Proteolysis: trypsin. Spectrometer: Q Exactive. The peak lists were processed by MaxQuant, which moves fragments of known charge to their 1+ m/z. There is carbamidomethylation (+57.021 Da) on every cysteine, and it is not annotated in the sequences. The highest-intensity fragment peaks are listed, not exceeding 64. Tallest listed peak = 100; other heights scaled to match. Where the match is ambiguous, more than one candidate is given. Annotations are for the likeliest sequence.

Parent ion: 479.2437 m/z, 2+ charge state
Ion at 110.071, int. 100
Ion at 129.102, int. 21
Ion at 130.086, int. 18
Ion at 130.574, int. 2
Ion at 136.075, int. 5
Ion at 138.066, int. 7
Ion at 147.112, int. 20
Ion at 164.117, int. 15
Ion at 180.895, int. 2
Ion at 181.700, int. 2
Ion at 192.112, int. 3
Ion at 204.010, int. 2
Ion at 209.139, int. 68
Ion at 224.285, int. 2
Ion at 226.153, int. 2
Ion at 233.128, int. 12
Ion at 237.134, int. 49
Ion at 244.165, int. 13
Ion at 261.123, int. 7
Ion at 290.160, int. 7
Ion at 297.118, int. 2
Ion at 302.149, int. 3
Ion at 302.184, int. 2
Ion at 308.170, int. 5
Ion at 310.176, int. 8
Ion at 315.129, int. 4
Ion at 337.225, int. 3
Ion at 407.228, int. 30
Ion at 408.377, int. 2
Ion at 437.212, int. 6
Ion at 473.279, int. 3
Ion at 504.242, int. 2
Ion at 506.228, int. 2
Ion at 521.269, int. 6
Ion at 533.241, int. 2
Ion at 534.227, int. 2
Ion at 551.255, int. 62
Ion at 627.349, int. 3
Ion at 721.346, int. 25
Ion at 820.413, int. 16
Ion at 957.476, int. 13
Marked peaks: 110.071 = imm. H | 209.139 = a2 | 551.255 = b5 | 237.134 = b2 | 407.228 = y3 | 721.346 = y6 | 129.102 = y1-H2O | 147.112 = y1 | 130.086 = y1-NH3 | 820.413 = y7 | 957.476 = prec | 233.128 = int(PY-CO) | 310.176 = y2 | 290.160 = b3-H2O | 261.123 = int(PY) | 437.212 = b4 | 521.269 = y4 | 136.075 = imm. Y | 308.170 = b3 | 315.129 = int(AEN) | 297.118 = int(AEN-H2O) | 534.227 = b5-NH3 | 504.242 = y4-NH3 | 533.241 = b5-H2O
Candidate: HVAENPYK, 99%
Molecular formula: C43H64N12O13 | Monoisotopic mass: 956.4716 Da | Explained intensity: 88% | Bonds covered: 7 of 7 | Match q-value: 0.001 | Order not fixed by the main ion series: none